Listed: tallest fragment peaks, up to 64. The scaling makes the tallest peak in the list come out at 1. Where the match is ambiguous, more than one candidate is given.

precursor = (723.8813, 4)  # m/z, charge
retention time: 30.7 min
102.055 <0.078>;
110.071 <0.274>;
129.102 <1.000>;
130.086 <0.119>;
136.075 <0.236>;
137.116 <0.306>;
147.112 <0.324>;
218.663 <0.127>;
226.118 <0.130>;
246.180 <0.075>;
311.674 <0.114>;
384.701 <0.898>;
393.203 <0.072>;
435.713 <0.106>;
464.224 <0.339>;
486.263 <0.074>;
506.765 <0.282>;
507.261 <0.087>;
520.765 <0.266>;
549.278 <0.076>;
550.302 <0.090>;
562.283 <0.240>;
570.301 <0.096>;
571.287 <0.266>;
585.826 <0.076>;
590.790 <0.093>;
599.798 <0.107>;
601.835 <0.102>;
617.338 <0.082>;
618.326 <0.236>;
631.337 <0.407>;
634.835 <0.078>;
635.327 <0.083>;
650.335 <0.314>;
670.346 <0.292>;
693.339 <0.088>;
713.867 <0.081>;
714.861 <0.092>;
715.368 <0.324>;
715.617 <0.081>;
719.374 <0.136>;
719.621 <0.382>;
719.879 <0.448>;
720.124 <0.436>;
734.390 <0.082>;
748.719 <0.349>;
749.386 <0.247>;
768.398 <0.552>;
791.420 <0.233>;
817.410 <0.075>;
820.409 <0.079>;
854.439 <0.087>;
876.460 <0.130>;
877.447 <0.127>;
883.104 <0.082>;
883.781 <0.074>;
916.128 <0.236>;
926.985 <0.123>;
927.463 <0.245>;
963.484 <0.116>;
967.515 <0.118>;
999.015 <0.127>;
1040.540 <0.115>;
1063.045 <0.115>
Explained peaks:
mz,ion
147.112,y1
246.180,y2
631.337,y6
768.398,y7
384.701,y7^2
967.515,y9
570.301,y11^2
634.835,y12^2
670.346,y13^2
734.390,y14^2
791.420,y15^2
876.460,y17^2
926.985,y18^2
618.326,y18^3
650.335,b5
435.713,b7^2
464.224,b8^2
1040.540,b9
520.765,b9^2
571.287,b10^2
599.798,b11^2
877.447,b16^2
963.484,b18^2
999.015,b19^2
1063.045,b20^2
883.104,b25^3
916.128,b26^3
129.102,y1-H2O
130.086,y1-NH3
562.283,b10-H2O^2
590.790,b11-H2O^2
719.374,precursor-H2O^4
719.621,precursor-NH3^4
102.055,immonium E
110.071,immonium H
136.075,immonium Y
Suggested sequence: LNERHYGGLTGLNKAETAAKHGEAQVK
Est. probability: 99%
Alternative assignments: -
Modified residues: none
Molecular formula: C124H202N40O40
Explained intensity: 66%
Bond coverage: 17 of 26
Neutral mass: 2891.496 Da
Stretches of unproven order: L1-H5, Y6-G7, T17-A18, G22-Q25

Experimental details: Taxon: Homo sapiens. The sample: material: cell lysate; method: SILAC, Q Exactive; silac pair: MCF-10A vs MCF-7. Proteolytic enzyme: trypsin. Fragmentation was done with HCD.